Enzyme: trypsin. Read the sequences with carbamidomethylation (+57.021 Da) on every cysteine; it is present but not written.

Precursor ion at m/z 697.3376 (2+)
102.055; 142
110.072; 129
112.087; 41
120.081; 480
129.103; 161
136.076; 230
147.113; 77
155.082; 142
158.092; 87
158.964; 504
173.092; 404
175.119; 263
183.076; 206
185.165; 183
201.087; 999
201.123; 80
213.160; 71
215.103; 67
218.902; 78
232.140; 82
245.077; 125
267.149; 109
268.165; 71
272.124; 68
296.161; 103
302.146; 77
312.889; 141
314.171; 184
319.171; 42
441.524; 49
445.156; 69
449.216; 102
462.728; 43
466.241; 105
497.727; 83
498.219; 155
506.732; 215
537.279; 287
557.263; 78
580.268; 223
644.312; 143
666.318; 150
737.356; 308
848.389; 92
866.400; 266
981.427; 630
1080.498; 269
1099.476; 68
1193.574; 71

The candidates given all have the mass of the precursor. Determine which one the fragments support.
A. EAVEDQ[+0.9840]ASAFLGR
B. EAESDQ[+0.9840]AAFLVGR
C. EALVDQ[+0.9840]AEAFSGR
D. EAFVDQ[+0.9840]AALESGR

EALVDQ[+0.9840]AEAFSGR, choice C. Matches among the b and y ions: 4 for A, 4 for B, 13 for C and 5 for D.

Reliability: 99%
Annotated peaks:
* 175.119 = y1
* 232.140 = y2
* 319.171 = y3
* 466.241 = y4
* 537.279 = y5
* 666.318 = y6
* 737.356 = y7
* 866.400 = y8
* 981.427 = y9
* 1080.498 = y10
* 1193.574 = y11
* 201.087 = b2
* 314.171 = b3
* 158.092 = y1-NH3
* 302.146 = y3-NH3
* 449.216 = y4-NH3
* 848.389 = y8-H2O
* 183.076 = b2-H2O
* 296.161 = b3-H2O
* 102.055 = a1
* 173.092 = a2
* 185.165 = internal LV-CO
* 213.160 = internal LV
* 215.103 = internal VD
* 245.077 = internal DQ[+0.9840]
* 272.124 = internal AEA
* 445.156 = internal DQ[+0.9840]AE
* 112.087 = immonium R-NH3
* 120.081 = immonium F